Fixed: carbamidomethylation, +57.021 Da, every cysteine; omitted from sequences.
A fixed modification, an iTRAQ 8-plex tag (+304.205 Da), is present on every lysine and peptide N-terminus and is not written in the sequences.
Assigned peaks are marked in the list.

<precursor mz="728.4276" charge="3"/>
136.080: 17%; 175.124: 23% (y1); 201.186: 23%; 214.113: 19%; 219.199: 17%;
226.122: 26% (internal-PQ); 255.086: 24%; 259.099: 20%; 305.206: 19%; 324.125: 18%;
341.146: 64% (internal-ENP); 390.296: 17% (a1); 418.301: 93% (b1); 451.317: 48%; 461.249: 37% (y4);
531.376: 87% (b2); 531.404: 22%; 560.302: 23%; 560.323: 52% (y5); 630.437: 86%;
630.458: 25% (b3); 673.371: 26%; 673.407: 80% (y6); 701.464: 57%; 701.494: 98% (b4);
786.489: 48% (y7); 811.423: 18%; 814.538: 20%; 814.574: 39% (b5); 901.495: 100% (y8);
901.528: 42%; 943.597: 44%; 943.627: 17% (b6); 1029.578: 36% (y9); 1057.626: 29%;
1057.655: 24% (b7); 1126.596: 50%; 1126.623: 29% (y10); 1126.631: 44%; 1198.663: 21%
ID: IIVAIENPQDIIVQSAR
Confidence: firm
Mods: only the fixed ones
Precursor error: -0.8 ppm
Intensity explained: 56%
Bond coverage: 14 of 16
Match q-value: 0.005
Residues whose order the peaks leave open: Q14-A16

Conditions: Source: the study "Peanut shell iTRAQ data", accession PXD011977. The sample comes from Arachis hypogaea. Peptides were generated by digestion with trypsin. Measurements were performed with TripleTOF 5600 as the instrument.